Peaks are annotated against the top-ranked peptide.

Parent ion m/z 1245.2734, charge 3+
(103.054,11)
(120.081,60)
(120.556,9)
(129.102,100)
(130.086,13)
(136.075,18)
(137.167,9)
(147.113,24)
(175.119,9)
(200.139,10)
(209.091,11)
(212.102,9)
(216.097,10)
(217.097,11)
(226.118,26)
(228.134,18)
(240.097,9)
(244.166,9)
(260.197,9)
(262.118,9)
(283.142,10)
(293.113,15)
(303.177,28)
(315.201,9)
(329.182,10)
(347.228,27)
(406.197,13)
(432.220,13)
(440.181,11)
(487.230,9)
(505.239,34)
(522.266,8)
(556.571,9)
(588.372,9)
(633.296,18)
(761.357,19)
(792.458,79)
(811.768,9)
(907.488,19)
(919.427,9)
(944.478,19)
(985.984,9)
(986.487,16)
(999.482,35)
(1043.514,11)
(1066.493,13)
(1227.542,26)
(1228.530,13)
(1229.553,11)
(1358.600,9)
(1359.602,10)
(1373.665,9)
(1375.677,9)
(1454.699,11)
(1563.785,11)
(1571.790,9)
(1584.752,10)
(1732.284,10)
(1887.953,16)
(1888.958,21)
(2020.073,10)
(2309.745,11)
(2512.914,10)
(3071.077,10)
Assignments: y(1) +K at 147.113 | y(2) +L at 260.197 | y(3) +S at 347.228 | y(5) +IQ at 588.372 | y(7) +GF at 792.458 | y(8) +N(deam) at 907.488 | y(13) at 1563.785 | y(16) +PNL at 1887.953 | y(16)^2 at 944.478 | b(2) +FN at 262.118 | b(4) +KD at 505.239 | b(5) +Q at 633.296 | b(6) +Q at 761.357 | b(8) +SA at 919.427 | b(9) +F at 1066.493 | b(10) +Y at 1229.553 | b(11) +E at 1358.600 | b(13) +IL at 1584.752 | y(1)-H2O at 129.102 | y(1)-NH3 at 130.086 | b(4)-H2O at 487.230 | internal LN-CO at 200.139 | internal PN at 212.102 | internal QS at 216.097 | internal LN at 228.134 | internal YE at 293.113 | internal IQS at 329.182 | internal YEI at 406.197 | internal FYE at 440.181 | F immonium at 120.081 | Y immonium at 136.075 | b(11) M+1 at 1359.602 | y(16) M+1 at 1888.958
Putative IDs:
#1 FNKDQQSAFYEILNM(ox)PNLNEEQRN(deam)GFIQSLK as its M+1 isotope	good
Modified residues: oxidation on M15 and deamidation on N24
Calculated monoisotopic mass: 3731.7890 Da
From protein: Immunoglobulin G-binding protein A (spa, P38507)
Organism: Staphylococcus aureus
Neutral mass: 3732.798 Da (M+1 peak)

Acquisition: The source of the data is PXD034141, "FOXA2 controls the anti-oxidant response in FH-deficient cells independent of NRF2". Origin (species): Mus musculus. The sample: strain: Fh1fl/fl cell line; material: cells; genotype: wild type (Fh1 floxed); treatment: normal IgG pull-down; time: 48 hours culture; extract: RIME immunoprecipitation, on-bead tryptic digest. Cleavage enzyme: trypsin. Mass spectrometer: Q Exactive HF. Fragmentation method: HCD.